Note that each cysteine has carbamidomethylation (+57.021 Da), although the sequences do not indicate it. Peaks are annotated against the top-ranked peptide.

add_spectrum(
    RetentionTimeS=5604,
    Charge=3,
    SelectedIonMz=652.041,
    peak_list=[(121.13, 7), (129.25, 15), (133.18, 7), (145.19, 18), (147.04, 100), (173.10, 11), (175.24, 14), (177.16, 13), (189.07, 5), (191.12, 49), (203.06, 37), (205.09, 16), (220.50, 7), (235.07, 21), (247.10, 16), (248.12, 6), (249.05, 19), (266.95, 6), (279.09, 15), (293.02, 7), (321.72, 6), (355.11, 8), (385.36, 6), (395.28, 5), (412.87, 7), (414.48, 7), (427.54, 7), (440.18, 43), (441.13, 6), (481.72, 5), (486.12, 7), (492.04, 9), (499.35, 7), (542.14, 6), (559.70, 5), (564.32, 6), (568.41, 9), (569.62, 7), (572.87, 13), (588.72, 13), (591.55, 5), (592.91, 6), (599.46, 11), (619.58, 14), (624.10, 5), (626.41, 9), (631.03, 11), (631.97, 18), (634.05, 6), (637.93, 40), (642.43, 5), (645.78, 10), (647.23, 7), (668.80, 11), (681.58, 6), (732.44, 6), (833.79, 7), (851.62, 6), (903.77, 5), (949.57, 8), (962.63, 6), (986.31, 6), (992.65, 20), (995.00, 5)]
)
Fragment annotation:
191.12 → b1
440.18 → y4
992.65 → b8
175.24 → y1
619.58 → b5
668.80 → y12^2
568.41 → y5
492.04 → y13^3
441.13 → y4+i
962.63 → y9
732.44 → b6
681.58 → y6
Top candidate: [Carbamyl]-FGAYHIFLPALLKPAPR
Assignment confidence: 85%
Modifications: carbamylation on the N-terminus | Formula: C96H144N24O20 | Explained intensity: 24% | Bonds covered: 9 of 16 | Neutral mass: 1953.101 Da

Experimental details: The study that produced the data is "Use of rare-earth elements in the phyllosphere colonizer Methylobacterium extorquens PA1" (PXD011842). This sample is of Methylorubrum extorquens PA1 origin. Cells lysed in 8 M urea by sonication, reduced with TCEP, alkylated with iodoacetamide, trypsin-digested, C18-desalted; nanoLC on a 50 cm EASY-Spray C18 column, Orbitrap Fusion DDA top-speed with HCD and ion-trap MS2. The sample: strain: PA1; material: bacterial cells; setting: in planta (Arabidopsis thaliana phyllosphere). Digestion of the proteins employed trypsin. MS/MS on Orbitrap Fusion, fragmentation by HCD. Low-resolution MS/MS; allow 0.5 m/z on fragment masses.